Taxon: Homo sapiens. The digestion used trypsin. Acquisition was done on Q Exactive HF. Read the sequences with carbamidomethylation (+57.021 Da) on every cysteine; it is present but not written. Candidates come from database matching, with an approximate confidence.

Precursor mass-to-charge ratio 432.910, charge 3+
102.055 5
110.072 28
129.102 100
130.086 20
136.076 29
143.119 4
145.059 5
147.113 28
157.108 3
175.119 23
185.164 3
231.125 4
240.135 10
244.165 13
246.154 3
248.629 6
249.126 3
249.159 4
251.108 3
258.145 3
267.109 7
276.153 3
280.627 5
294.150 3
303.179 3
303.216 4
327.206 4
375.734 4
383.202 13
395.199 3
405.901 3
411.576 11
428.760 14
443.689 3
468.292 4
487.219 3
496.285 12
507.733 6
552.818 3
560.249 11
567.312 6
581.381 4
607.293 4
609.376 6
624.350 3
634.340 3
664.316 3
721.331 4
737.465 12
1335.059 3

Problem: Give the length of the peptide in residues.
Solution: Peptide length = 10 residues.

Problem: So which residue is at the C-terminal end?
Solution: K, that is, lysine.

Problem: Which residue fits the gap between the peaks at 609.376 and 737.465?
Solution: The step is 128.089; lysine (K) has residue mass 128.095 and matches it.

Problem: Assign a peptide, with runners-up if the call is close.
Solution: RPEILKHEM[Oxidation]K (confident, 99%)

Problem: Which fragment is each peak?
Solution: [(102.055, "immonium E"), (110.072, "immonium H"), (129.102, "y1-H2O+"), (130.086, "y1-NH3+"), (147.113, "y1+"), (240.135, "b4-NH3++"), (248.629, "y4-CH4SO++"), (280.627, "y4++"), (294.150, "y2+"), (383.202, "b3+"), (411.576, "p-CH4SO+++"), (428.760, "b7-H2O++"), (468.292, "a4+"), (496.285, "b4+"), (560.249, "y4+"), (609.376, "b5+"), (737.465, "b6+")]

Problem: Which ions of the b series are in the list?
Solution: b3, b4, b5 and b6.